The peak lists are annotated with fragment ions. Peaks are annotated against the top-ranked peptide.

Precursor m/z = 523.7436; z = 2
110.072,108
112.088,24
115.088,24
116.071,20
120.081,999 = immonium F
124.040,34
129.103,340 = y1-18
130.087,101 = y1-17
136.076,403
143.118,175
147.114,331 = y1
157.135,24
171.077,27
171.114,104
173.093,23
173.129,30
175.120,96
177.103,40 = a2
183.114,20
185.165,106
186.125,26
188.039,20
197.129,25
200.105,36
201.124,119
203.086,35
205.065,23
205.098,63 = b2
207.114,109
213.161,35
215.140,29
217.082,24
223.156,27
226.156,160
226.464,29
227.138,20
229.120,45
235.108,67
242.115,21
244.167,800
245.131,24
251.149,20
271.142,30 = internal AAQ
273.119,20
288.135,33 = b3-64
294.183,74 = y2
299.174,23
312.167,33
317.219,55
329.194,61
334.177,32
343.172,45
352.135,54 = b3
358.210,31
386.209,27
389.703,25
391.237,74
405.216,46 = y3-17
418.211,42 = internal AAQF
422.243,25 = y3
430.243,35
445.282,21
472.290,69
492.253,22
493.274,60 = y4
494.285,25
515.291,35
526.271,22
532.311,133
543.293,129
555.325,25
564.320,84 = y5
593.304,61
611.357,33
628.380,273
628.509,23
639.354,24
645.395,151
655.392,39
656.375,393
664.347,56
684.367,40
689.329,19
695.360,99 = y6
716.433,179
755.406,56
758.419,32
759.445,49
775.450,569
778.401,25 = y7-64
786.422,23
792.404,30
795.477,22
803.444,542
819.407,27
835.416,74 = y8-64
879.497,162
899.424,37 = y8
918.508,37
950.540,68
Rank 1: FGM(+15.99)MAAQFK
Estimated probability: 99%
Modified residues: oxidation on M3
Error: +0.1 ppm
Explained intensity: 27%
Observed mass: 1045.473 Da

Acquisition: The protease used was trypsin. Fragmentation technique: HCD.